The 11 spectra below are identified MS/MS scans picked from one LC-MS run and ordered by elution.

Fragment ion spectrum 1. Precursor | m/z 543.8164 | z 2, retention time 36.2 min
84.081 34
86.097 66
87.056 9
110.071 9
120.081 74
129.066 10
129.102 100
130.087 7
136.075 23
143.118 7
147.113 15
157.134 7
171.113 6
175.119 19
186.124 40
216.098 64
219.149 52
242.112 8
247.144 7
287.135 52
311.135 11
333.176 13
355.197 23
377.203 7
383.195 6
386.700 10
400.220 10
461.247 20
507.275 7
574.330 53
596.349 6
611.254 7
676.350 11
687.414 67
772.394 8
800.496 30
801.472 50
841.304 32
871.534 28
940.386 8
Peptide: TNALLINTAR
Match probability: 99%
Other candidates: n/a
Calculated mass: 1085.6193 Da
Assigned peaks: 175.119 -> y1, 461.247 -> y4, 574.330 -> y5, 687.414 -> y6, 800.496 -> y7, 871.534 -> y8, 216.098 -> b2, 287.135 -> b3, 400.220 -> b4, 383.195 -> b4-NH3, 86.097 -> Imm-L/I, 87.056 -> Imm-N

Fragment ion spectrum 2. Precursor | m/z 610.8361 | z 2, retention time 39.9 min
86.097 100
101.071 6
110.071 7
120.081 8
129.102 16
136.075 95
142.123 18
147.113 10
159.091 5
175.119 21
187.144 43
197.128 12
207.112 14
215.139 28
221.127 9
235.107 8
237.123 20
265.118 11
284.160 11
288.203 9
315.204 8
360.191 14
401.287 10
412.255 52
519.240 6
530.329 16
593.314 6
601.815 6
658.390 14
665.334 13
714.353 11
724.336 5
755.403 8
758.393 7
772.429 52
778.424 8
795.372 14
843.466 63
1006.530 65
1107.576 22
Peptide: ITYANQELLR
Match probability: 99%
Other candidates: n/a
Calculated mass: 1219.6561 Da
Assigned peaks: 175.119 -> y1, 288.203 -> y2, 401.287 -> y3, 530.329 -> y4, 658.390 -> y5, 772.429 -> y6, 843.466 -> y7, 1006.530 -> y8, 1107.576 -> y9, 215.139 -> b2, 755.403 -> y6-NH3, 197.128 -> b2-H2O, 360.191 -> b3-H2O, 187.144 -> a2, 207.112 -> internal YA-CO, 235.107 -> internal YA, 237.123 -> internal TY-CO, 265.118 -> internal TY, 86.097 -> Imm-L/I, 101.071 -> Imm-Q, 136.075 -> Imm-Y
Probably co-isolated: AGTTHQAGALYDMVPPAK [z=3] - 147.113 -> y1, 315.204 -> y3, 412.255 -> y4, 724.336 -> b8, 795.372 -> b9

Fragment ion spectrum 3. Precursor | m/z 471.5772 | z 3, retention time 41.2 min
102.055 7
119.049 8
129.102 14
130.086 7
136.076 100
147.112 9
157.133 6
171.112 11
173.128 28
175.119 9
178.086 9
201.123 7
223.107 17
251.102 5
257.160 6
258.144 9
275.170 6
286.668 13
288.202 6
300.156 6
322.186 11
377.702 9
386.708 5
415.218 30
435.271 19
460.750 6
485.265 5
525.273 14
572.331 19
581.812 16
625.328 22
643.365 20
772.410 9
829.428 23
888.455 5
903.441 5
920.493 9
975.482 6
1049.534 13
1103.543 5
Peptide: YSIENFRVEQK
Match probability: 99%
Other candidates: n/a
Calculated mass: 1411.7096 Da
Assigned peaks: 147.112 -> y1, 275.170 -> y2, 920.493 -> y7, 460.750 -> y7 2+, 1049.534 -> y8, 525.273 -> y8 2+, 581.812 -> y9 2+, 625.328 -> y10 2+, 251.102 -> b2, 129.102 -> y1-H2O, 130.086 -> y1-NH3, 257.160 -> y2-H2O, 258.144 -> y2-NH3, 223.107 -> a2, 173.128 -> internal SI-CO, 201.123 -> internal SI, 102.055 -> Imm-E, 136.076 -> Imm-Y

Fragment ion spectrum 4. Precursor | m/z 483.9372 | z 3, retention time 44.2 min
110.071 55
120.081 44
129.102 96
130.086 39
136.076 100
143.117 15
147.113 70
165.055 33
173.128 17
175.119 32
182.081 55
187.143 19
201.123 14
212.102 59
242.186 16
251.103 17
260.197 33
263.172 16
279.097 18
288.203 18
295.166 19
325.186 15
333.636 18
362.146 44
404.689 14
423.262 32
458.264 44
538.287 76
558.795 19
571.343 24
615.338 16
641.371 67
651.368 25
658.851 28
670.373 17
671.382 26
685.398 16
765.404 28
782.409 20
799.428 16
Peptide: KLSEINNLDYLK
Match probability: 99%
Other candidates: n/a
Calculated mass: 1448.7875 Da
Assigned peaks: 147.113 -> y1, 260.197 -> y2, 423.262 -> y3, 538.287 -> y4, 651.368 -> y5, 765.404 -> y6, 242.186 -> b2, 458.264 -> b4, 571.343 -> b5, 685.398 -> b6, 799.428 -> b7, 129.102 -> y1-H2O, 130.086 -> y1-NH3, 782.409 -> b7-NH3, 173.128 -> internal LS-CO, 201.123 -> internal LS, 251.103 -> internal DY-CO, 279.097 -> internal DY, 136.076 -> Imm-Y

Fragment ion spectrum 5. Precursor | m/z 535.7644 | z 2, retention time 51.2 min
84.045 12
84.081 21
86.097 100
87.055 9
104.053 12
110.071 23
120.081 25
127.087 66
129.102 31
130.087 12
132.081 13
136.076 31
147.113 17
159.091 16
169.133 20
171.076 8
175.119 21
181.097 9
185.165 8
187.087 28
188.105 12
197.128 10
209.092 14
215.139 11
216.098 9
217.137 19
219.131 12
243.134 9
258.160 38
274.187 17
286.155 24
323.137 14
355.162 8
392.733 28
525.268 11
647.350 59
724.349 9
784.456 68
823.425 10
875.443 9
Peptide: (pyro)-QPNTPFEVR
Match probability: 90%
Other candidates: n/a
Calculated mass: 1069.5193 Da
Assigned peaks: 175.119 -> y1, 274.187 -> y2, 647.350 -> y5, 209.092 -> b2, 323.137 -> b3, 84.045 -> a1, 181.097 -> a2, 87.055 -> Imm-N, 120.081 -> Imm-F

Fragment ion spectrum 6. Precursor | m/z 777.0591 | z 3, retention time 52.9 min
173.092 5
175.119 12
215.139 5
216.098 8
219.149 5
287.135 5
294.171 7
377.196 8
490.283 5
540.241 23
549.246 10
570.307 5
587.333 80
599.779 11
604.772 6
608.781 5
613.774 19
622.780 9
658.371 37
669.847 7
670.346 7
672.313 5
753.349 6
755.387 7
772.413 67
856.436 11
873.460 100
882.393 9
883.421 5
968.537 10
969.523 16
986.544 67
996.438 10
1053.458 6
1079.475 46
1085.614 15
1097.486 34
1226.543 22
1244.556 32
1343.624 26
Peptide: TAQTVHDEGGTFVLTNAPIAMR
Match probability: 99%
Other candidates: n/a
Calculated mass: 2328.1532 Da
Source protein: Enoyl-[acyl-carrier-protein] reductase [NADH] (SAMN05192540_3339, A0A1H4T2U1)
Location: 26-47
Assigned peaks: 175.119 -> y1, 377.196 -> y3, 490.283 -> y4, 587.333 -> y5, 294.171 -> y5 2+, 658.371 -> y6, 772.413 -> y7, 873.460 -> y8, 986.544 -> y9, 1085.614 -> y10, 173.092 -> b2, 753.349 -> b7, 882.393 -> b8, 996.438 -> b10, 1097.486 -> b11, 549.246 -> b11 2+, 1244.556 -> b12, 622.780 -> b12 2+, 1343.624 -> b13, 672.313 -> b13 2+, 570.307 -> y5-NH3, 755.387 -> y7-NH3, 856.436 -> y8-NH3, 968.537 -> y9-H2O, 969.523 -> y9-NH3, 1079.475 -> b11-H2O, 540.241 -> b11-H2O 2+, 1226.543 -> b12-H2O, 613.774 -> b12-H2O 2+, 215.139 -> internal LT, 216.098 -> internal TN, 287.135 -> internal TNA

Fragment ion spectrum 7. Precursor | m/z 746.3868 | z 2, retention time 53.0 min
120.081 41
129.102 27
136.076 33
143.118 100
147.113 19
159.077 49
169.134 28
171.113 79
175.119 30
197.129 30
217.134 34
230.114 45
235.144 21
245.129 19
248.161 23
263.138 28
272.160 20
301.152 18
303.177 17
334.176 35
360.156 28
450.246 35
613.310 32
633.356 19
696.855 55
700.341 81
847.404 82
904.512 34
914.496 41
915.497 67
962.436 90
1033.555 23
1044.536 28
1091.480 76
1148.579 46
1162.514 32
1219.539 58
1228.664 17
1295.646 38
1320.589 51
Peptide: VPFDEGTLTGNITK
Match probability: 85%
Other candidates: VPFDEGTLTGNLTK 15%
The I/L forms fit the peaks equally well.
Calculated mass: 1490.7617 Da
Assigned peaks (best match): 147.113 -> y1, 248.161 -> y2, 633.356 -> y6, 904.512 -> y9, 1033.555 -> y10, 1148.579 -> y11, 1295.646 -> y12, 696.855 -> y13 2+, 197.129 -> b2, 129.102 -> y1-H2O, 169.134 -> a2, 360.156 -> internal PFD, 120.081 -> Imm-F
Probably co-isolated: AVTGAEDFSYFQR [z=2] - 171.113 -> b2, 175.119 -> y1, 272.160 -> b3, 303.177 -> y2, 450.246 -> y3, 613.310 -> y4, 700.341 -> y5, 847.404 -> y6, 962.436 -> y7, 1091.480 -> y8, 1162.514 -> y9, 1219.539 -> y10, 1320.589 -> y11

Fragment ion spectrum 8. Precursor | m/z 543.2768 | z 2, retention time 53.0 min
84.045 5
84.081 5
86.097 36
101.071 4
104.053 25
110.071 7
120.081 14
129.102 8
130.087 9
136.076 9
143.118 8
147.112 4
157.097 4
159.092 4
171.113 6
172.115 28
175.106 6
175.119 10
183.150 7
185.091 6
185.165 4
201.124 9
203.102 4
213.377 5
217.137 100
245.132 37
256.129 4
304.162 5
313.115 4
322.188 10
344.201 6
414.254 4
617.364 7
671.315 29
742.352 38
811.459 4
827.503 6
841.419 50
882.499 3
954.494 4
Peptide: MIVAGYEFR
Match probability: 99%
Other candidates: n/a
Calculated mass: 1084.5376 Da
Source protein: Valine--tRNA ligase (valS, A0ABY0U1Z1)
Location: 506-514
Assigned peaks: 175.119 -> y1, 322.188 -> y2, 671.315 -> y5, 742.352 -> y6, 841.419 -> y7, 245.132 -> b2, 344.201 -> b3, 217.137 -> a2, 143.118 -> internal VA-CO, 171.113 -> internal VA, 84.045 -> Imm-E-H2O, 86.097 -> Imm-L/I, 104.053 -> Imm-M, 120.081 -> Imm-F, 136.076 -> Imm-Y

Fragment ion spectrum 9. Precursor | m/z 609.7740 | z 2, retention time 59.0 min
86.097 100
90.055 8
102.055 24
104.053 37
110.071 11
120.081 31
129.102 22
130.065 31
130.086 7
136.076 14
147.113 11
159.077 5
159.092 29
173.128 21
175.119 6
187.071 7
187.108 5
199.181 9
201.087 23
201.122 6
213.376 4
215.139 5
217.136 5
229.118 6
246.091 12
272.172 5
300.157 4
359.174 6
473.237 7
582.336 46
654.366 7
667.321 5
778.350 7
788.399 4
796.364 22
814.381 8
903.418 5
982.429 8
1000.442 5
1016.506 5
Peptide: EGIFHTEWEA
Match probability: 99%
Other candidates: n/a
Calculated mass: 1217.5353 Da
Assigned peaks: 90.055 -> y1, 187.071 -> b2, 300.157 -> b3, 814.381 -> b7, 1000.442 -> b8, 201.087 -> y2-H2O, 667.321 -> b6-H2O, 796.364 -> b7-H2O, 982.429 -> b8-H2O, 102.055 -> a1, 159.077 -> a2, 86.097 -> Imm-L/I, 110.071 -> Imm-H, 120.081 -> Imm-F, 159.092 -> Imm-W

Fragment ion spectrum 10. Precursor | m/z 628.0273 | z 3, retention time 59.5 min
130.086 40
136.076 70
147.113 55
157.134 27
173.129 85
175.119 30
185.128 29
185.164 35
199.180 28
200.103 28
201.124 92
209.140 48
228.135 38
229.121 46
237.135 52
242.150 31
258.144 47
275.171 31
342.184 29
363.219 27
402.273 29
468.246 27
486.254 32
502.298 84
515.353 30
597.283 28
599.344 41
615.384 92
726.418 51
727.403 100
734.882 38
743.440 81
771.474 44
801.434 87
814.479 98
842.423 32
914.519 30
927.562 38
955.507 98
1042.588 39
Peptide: LDKELQIDLAQINIQK
Match probability: 99%
Other candidates: n/a
Calculated mass: 1881.0571 Da
Assigned peaks: 147.113 -> y1, 275.171 -> y2, 502.298 -> y4, 615.384 -> y5, 743.440 -> y6, 814.479 -> y7, 927.562 -> y8, 1042.588 -> y9, 229.121 -> b2, 486.254 -> b4, 599.344 -> b5, 727.403 -> b6, 955.507 -> b8, 130.086 -> y1-NH3, 258.144 -> y2-NH3, 726.418 -> y6-NH3, 468.246 -> b4-H2O, 201.124 -> a2, 157.134 -> internal LA-CO, 185.128 -> internal LA, 200.103 -> internal AQ, 228.135 -> internal IN, 242.150 -> internal LQ

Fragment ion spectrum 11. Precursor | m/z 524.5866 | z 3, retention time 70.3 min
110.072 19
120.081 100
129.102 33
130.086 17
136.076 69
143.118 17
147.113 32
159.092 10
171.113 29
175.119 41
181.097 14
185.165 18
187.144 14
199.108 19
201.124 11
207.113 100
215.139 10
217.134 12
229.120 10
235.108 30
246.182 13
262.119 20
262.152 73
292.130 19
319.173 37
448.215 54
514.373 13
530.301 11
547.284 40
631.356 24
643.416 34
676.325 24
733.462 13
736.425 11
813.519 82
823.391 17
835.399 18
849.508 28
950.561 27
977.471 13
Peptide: SFFNVGPFEVEGSR
Match probability: 99%
Other candidates: n/a
Calculated mass: 1570.7416 Da
Assigned peaks: 175.119 -> y1, 262.152 -> y2, 319.173 -> y3, 448.215 -> y4, 547.284 -> y5, 676.325 -> y6, 823.391 -> y7, 977.471 -> y9, 235.108 -> b2, 207.113 -> a2, 201.124 -> internal EV-CO, 229.120 -> internal EV, 262.119 -> internal FN, 120.081 -> Imm-F
Probably co-isolated: AYGLELLLR [z=2] - 292.130 -> b3, 514.373 -> y4, 643.416 -> y5, 813.519 -> y7

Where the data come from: Origin (species): Maribacter sp. MAR_2009_72. Conditions of this sample: strain: MAR_2009_72 (DSM 29384); material: cells; medium: HaHa_100V with 0.3 g/L casamino acids; treatment: galactose; dose: 2 g/L; time: harvest at OD600 0.25. Protein digestion was performed with trypsin. Fragment spectra were generated by HCD and measured on Q Exactive HF.